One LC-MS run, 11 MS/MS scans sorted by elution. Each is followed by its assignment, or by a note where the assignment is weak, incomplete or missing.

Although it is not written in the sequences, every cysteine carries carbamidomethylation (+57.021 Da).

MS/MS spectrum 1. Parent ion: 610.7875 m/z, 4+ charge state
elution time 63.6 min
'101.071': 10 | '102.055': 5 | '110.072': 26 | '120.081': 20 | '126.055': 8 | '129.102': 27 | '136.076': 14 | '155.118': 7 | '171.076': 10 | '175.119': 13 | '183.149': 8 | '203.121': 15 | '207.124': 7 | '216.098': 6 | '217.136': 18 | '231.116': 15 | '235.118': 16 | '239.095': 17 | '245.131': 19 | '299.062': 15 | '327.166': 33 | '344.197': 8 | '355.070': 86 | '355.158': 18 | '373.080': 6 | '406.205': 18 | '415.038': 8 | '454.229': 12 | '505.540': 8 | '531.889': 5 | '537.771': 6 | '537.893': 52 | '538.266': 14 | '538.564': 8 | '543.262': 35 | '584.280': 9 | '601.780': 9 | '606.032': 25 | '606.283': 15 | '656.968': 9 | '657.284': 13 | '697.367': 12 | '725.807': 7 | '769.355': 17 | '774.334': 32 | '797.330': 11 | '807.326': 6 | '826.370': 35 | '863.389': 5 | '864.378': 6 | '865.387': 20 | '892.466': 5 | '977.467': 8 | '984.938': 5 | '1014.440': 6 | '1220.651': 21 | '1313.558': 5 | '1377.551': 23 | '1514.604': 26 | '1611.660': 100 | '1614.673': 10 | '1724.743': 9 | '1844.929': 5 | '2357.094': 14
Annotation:
y1 +R: 175.119
y4 +SSG: 406.205
y5 +H: 543.262
y7 +PE: 769.355
y10 +GMG: 1014.440
y13 +SM(+15.99)E: 1377.551
y14 +H: 1514.604
y14+++: 505.540
y15 +P: 1611.660
y15+++: 537.893
y16 +L: 1724.743
y18++ +ML: 984.938
b2 +QS: 216.098
y13-CH4SO: 1313.558
y15-H2O++: 797.330
b4-NH3: 355.158
b5-NH3: 454.229
b6-H2O: 584.280
b7-H2O: 697.367
a1: 101.071
prec-H2O++++: 606.032
prec-NH3++++: 606.283
int(VM-CO): 203.121
int(PH-CO): 207.124
int(ML-CO): 217.136
int(VM): 231.116
int(PH): 235.118
int(ML): 245.131
int(VML): 344.197
immonium E: 102.055
immonium H: 110.072
Top candidate: QSGVVMLLPHSM(+15.99)EGMGPEHSSGR as its M+1 isotope - strong; alternatively QSGVVMLLPHSMEGM(+15.99)GPEHSSGR as its M+1 isotope - very weak
PTMs: oxidation on M12; Share of listed intensity explained: 53%; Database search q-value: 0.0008

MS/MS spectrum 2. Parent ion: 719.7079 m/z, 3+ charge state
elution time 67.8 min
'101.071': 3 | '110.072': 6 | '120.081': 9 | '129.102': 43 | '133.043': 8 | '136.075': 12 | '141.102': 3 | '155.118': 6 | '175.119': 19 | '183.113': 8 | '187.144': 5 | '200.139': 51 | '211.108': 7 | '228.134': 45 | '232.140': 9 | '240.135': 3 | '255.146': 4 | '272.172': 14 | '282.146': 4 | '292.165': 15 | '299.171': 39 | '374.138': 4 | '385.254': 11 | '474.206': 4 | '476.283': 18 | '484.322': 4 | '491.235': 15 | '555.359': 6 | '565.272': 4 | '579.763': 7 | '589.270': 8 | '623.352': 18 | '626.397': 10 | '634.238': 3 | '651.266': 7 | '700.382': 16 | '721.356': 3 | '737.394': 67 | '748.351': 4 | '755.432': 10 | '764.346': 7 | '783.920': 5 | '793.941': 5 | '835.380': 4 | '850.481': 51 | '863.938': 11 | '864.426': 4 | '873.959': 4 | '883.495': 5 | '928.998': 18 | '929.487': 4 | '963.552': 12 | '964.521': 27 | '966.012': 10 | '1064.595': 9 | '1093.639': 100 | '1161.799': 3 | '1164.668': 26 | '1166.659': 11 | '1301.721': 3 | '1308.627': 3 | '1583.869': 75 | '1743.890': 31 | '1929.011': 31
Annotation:
y1 +R: 175.119
y4 +TVT: 476.283
y5 +F: 623.352
y6 +N: 737.394
y7 +I: 850.481
y8 +L: 963.552
b2 +YK: 292.165
b10-NH3++: 589.270
int(PEM(+15.99)): 374.138
immonium Q: 101.071
immonium F: 120.081
immonium Y: 136.075
Top candidate: YKPEM(+15.99)QAQTTLINFTVTR - strong
PTMs: oxidation on M5; Share of listed intensity explained: 24%; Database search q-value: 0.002

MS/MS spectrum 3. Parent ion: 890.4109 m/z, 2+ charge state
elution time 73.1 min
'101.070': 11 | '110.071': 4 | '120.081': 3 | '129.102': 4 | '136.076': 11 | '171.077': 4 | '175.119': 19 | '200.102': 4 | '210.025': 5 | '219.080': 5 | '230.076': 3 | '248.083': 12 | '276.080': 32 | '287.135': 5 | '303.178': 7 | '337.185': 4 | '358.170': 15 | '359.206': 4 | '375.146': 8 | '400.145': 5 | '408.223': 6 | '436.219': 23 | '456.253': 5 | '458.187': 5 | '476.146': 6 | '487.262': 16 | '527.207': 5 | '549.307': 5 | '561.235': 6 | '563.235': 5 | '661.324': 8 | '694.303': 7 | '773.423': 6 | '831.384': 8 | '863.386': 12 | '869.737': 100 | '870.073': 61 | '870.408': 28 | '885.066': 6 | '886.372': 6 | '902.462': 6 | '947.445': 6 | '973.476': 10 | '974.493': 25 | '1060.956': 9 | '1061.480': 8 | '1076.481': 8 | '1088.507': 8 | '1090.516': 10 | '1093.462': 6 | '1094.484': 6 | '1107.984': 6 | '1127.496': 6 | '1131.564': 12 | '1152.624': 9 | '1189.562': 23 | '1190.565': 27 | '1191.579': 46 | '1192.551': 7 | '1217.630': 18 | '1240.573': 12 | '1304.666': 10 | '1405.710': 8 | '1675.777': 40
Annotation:
y1 +R: 175.119
y2 +Q: 303.178
y6: 773.423
y7 +E: 902.462
y8 +A: 973.476
y9 +D: 1088.507
y10 +T: 1189.562
b5: 476.146
a2: 219.080
immonium Q: 101.070
y10 13C: 1190.565
Top candidate: DMDGGITDAELDELQR as its M+2 isotope - strong
PTMs: none; Share of listed intensity explained: 16%

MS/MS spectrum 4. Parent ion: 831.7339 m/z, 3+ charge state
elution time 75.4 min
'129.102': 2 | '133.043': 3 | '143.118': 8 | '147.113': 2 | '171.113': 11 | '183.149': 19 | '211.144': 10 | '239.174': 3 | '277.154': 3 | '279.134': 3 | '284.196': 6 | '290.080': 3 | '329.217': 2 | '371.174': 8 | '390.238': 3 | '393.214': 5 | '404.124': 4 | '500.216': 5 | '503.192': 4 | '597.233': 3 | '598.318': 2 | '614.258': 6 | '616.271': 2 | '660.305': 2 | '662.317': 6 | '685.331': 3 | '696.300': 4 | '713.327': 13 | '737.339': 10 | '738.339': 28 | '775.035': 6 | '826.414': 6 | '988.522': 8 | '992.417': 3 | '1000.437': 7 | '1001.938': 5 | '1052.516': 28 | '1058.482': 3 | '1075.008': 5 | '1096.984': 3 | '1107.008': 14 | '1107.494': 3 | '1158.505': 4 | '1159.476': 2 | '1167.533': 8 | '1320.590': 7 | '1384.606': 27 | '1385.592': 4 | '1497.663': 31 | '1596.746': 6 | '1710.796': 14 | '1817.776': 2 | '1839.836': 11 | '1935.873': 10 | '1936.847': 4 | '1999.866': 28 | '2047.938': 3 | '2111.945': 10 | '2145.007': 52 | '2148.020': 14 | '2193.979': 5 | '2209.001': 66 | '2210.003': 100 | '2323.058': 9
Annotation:
y1 +K: 147.113
y3 +M(+15.99)V: 393.214
y6 +PGD: 662.317
y9 +SFR: 1052.516
y12 +GCN(+0.98): 1384.606
y14 +VI: 1596.746
y15 +N: 1710.796
y16 +E: 1839.836
y17 +C: 1999.866
y17++: 1000.437
y19 +PL: 2210.003
y19+++: 737.339
y20+++ +I: 775.035
b2 +GL: 171.113
b3 +I: 284.196
y1-H2O: 129.102
y3-CH4SO: 329.217
y6-CH4SO: 598.318
y9-CH4SO: 988.522
y12-CH4SO: 1320.590
y17-CH4SO: 1935.873
y19-NH3++: 1096.984
a2: 143.118
int(IP-CO): 183.149
int(IP): 211.144
int(CE): 290.080
int(PLC): 371.174
int(CEN): 404.124
int(PLCE): 500.216
int(CENV): 503.192
int(PLCEN): 614.258
int(PLCENV): 713.327
immonium C(cam): 133.043
Top candidate: GLIPLCENVIGCN(+0.98)SFRPGDM(+15.99)VK - strong; alternatively GLIPLCENVIGCN(+0.98)SFRP(+15.99)GDMVK - very weak
PTMs: deamidation on N13 and oxidation on M20; Share of listed intensity explained: 56%; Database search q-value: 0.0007

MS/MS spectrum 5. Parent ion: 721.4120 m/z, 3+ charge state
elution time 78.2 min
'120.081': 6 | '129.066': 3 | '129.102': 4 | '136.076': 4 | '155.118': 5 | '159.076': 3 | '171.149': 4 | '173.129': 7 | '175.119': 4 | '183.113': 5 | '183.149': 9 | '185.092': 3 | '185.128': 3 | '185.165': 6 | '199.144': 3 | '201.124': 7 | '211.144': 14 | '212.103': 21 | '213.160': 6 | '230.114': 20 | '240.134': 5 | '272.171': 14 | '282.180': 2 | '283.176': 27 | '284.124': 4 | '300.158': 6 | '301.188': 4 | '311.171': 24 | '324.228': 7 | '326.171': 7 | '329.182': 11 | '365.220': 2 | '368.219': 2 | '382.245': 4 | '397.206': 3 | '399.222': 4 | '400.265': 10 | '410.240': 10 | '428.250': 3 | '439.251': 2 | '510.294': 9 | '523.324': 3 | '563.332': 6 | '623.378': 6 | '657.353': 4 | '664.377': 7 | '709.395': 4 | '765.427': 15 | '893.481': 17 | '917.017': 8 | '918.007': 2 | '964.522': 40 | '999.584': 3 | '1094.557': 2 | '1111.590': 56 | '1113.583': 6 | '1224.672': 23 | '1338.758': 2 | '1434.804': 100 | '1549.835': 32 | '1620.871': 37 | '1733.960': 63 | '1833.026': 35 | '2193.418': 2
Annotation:
y1 +R: 175.119
y2 +P: 272.171
y3 +K: 400.265
y4 +Y: 563.332
y5 +T: 664.377
y6 +T: 765.427
y7 +Q: 893.481
y8 +A: 964.522
y9 +F: 1111.590
y10 +L: 1224.672
y12 +PL: 1434.804
y13 +D: 1549.835
y14 +A: 1620.871
y15 +L: 1733.960
y16 +V: 1833.026
y16++: 917.017
b2 +AG: 129.066
b3 +T: 230.114
b4 +V: 329.182
b5 +V: 428.250
y9-NH3: 1094.557
b3-H2O: 212.103
b4-H2O: 311.171
b5-H2O: 410.240
b6-H2O: 523.324
a4: 301.188
int(GT): 159.076
int(VV-CO): 171.149
int(TV-CO): 173.129
int(TV-H2O): 183.113
int(PL-CO): 183.149
int(LA): 185.128
int(VL-CO): 185.165
int(VV): 199.144
int(TV): 201.124
int(PL): 211.144
int(VL): 213.160
int(ADP): 284.124
int(LAD): 300.158
int(PLL): 324.228
int(DPL): 326.171
int(LADP): 397.206
int(VLAD): 399.222
int(DPLL): 439.251
immonium F: 120.081
immonium Y: 136.076
Top candidate: AGTVVLADPLLFAQTTYKPR as its M+1 isotope - very strong
PTMs: none; Share of listed intensity explained: 88%; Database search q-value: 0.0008

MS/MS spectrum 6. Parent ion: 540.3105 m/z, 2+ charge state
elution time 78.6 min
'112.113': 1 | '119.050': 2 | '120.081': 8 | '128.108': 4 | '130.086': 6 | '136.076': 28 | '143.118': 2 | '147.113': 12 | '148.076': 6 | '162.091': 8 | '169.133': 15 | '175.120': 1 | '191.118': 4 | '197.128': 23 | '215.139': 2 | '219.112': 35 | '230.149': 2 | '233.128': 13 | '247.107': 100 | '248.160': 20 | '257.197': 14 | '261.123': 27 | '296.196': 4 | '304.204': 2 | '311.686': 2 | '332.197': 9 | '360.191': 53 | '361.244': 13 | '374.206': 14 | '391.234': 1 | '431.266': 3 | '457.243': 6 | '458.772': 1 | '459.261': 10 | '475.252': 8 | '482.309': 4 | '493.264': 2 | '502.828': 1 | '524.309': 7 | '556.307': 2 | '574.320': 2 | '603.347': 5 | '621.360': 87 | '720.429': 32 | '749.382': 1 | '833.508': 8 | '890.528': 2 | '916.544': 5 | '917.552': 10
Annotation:
y1 +K: 147.113
y2 +T: 248.160
y3 +L: 361.244
y4 +Y: 524.309
y5 +P: 621.360
y6 +V: 720.429
y7 +L: 833.508
y8 +G: 890.528
b2 +(+26.02)-YG: 247.107
b3 +L: 360.191
b4 +V: 459.261
b5 +P: 556.307
y1-NH3: 130.086
y2-H2O: 230.149
y5-H2O: 603.347
a1: 162.091
a2: 219.112
a3: 332.197
a4: 431.266
int(VP-CO): 169.133
int(VP): 197.128
int(LT): 215.139
int(PY-CO): 233.128
int(PY): 261.123
int(PYL): 374.206
int(PYLT): 475.252
immonium Y: 136.076
Top candidate: (+26.02)-YGLVPYLTK - strong
PTMs: an acetaldehyde adduct on the N-terminus; Share of listed intensity explained: 87%; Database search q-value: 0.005

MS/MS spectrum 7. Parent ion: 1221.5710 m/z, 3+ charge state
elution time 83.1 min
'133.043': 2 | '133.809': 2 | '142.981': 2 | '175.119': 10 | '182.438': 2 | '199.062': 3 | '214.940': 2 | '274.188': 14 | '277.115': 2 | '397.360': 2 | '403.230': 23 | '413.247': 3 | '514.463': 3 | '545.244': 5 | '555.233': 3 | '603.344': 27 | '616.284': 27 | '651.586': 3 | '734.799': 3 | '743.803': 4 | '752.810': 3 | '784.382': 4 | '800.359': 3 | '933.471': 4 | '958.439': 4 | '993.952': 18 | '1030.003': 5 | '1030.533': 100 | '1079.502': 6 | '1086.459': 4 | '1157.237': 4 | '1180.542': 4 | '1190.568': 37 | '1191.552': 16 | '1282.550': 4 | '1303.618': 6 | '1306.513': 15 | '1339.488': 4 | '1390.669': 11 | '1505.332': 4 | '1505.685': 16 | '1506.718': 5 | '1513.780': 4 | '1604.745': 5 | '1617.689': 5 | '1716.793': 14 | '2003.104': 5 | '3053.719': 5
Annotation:
y1 +R: 175.119
y2 +V: 274.188
y3 +E: 403.230
y5 +TV: 603.344
y8 +CGI: 933.471
y9 +P: 1030.533
y10 +C: 1190.568
y11 +L: 1303.618
y12 +S: 1390.669
y13 +D: 1505.685
y14 +V: 1604.745
b4: 545.244
b5 +A: 616.284
b7 +PA: 784.382
b11: 1306.513
b13++ +PT: 752.810
b14 +I: 1617.689
b15 +V: 1716.793
b17++ +AQ: 958.439
b18++ +A: 993.952
b13-H2O++: 743.803
b14-H2O++: 800.359
immonium C(cam): 133.043
Top candidate: RLCDAPANCM(+15.99)TPTIVAQAAVDSLCPCGITVEVR as its M+1 isotope - moderate; alternatively RLCDAPANCM(+15.99)TPTIVAQ(+0.98)AAVDSLCPCGITVEVR - very weak; alternatively RLCDAP(+15.99)ANCMTPTIVAQAAVDSLCPCGITVEVR as its M+1 isotope - very weak

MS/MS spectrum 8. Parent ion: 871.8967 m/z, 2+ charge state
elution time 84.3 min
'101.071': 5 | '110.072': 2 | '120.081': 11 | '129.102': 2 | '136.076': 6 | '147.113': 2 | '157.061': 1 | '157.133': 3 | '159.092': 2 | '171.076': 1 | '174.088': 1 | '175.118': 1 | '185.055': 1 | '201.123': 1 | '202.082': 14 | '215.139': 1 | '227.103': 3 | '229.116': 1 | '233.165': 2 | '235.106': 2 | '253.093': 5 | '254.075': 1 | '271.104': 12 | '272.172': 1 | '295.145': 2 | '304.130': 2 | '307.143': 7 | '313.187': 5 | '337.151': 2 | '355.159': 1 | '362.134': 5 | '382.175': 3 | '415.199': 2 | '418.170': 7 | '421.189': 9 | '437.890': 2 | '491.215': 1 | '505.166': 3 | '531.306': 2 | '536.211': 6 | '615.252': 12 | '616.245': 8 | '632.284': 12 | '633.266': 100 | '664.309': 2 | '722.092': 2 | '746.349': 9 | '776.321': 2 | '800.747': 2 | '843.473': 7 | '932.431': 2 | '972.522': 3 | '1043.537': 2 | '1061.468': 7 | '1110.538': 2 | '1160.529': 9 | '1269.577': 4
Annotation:
y1 +K: 147.113
y2 +C: 307.143
y3 +N: 421.189
y4 +N(+0.98): 536.211
y5 +P: 633.266
y6 +I: 746.349
y7 +W: 932.431
y8 +E: 1061.468
y9 +V: 1160.529
b2 +NS: 202.082
b9: 1110.538
y1-H2O: 129.102
y5-NH3: 616.245
b2-NH3: 185.055
b3-H2O: 271.104
b4-H2O: 418.170
b6-H2O: 664.309
a2: 174.088
int(VE-CO): 201.123
int(VE): 229.116
int(SF): 235.106
int(FF): 295.145
int(SFF): 382.175
int(VEW): 415.199
immonium F: 120.081
immonium W: 159.092
Top candidate: NSSFFVEWIPN(+0.98)NCK - strong; alternatively NSSFFVEWIPNN(+0.98)CK - very weak
PTMs: deamidation on N11; Share of listed intensity explained: 69%; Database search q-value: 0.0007

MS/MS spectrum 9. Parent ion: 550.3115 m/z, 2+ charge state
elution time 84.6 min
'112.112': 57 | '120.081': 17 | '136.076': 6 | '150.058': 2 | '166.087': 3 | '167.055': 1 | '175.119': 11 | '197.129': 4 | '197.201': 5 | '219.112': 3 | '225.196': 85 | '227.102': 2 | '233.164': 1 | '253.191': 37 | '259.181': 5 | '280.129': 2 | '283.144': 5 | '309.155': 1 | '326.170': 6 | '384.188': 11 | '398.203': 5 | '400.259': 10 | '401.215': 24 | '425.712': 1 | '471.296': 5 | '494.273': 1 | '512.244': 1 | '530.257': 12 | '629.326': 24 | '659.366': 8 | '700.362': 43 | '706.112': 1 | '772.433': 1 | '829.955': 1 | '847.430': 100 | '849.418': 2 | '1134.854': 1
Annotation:
y1 +R: 175.119
y3 +PE: 401.215
y4 +E: 530.257
y5 +V: 629.326
y6 +A: 700.362
y7 +F: 847.430
b2 +(+26.02)-LL: 253.191
b3 +F: 400.259
b4 +A: 471.296
y3-NH3: 384.188
y4-H2O: 512.244
a1: 112.112
a2: 225.196
int(FA): 219.112
int(EP): 227.102
int(VEP): 326.170
immonium F: 120.081
Top candidate: (+26.02)-LLFAVEPER - strong
PTMs: an acetaldehyde adduct on the N-terminus; Share of listed intensity explained: 89%; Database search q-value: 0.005

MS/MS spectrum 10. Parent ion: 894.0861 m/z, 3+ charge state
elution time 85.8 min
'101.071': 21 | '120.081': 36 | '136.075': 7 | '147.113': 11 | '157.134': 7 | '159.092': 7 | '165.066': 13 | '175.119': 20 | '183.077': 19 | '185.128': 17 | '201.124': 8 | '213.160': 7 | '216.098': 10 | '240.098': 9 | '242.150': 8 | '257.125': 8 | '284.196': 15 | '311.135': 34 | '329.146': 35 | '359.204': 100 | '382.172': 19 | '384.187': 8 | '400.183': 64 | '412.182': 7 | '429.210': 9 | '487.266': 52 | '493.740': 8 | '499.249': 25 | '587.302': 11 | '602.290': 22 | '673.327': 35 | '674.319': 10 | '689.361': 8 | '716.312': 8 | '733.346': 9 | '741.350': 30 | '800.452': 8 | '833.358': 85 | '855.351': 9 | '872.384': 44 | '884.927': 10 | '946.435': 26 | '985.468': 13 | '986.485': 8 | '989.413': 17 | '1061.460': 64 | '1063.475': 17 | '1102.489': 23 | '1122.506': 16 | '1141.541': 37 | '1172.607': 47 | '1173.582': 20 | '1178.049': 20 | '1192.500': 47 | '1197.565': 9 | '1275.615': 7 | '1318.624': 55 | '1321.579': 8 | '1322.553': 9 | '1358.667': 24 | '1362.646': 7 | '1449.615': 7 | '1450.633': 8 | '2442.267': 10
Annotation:
y1 +K: 147.113
y9: 1122.506
y11 +PV: 1318.624
y12++ +F: 733.346
b2 +TN: 216.098
b9: 989.413
b10 +I: 1102.489
b12 +LF: 1362.646
y10-H2O++: 602.290
b11-H2O: 1197.565
immonium Q: 101.071
immonium F: 120.081
Top candidate: TNFASHMAEILFPVDQDQM(+15.99)QTLK - moderate

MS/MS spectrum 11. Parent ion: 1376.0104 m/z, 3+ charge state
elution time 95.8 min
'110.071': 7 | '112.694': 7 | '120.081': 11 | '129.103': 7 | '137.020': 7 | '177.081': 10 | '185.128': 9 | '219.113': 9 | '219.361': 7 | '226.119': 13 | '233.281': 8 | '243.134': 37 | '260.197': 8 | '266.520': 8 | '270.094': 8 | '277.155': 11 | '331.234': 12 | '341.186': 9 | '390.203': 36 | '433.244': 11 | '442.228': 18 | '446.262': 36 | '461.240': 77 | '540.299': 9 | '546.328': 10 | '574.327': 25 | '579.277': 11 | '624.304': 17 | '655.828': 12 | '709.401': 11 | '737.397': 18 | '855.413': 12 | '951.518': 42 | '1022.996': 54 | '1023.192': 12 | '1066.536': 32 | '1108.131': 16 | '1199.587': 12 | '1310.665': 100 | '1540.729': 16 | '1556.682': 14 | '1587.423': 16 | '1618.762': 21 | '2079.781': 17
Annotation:
y2 +LK: 260.197
y3 +A: 331.234
y4 +D: 446.262
y9: 951.518
y10 +N(+0.98): 1066.536
y12 +PF: 1310.665
y12++: 655.828
y17++: 855.413
b15: 1618.762
b20++: 1022.996
y1-H2O: 129.103
b4-H2O: 341.186
b5-H2O: 442.228
int(AL): 185.128
immonium H: 110.071
immonium F: 120.081
Top candidate: SGTLTYESVHQTTNVGLGQALCVGLGGDPFN(+0.98)GTSFIDALK - weak

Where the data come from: This sample is of Drosophila melanogaster origin. Proteolysis was carried out with trypsin. Mass spectrometer used: Q Exactive.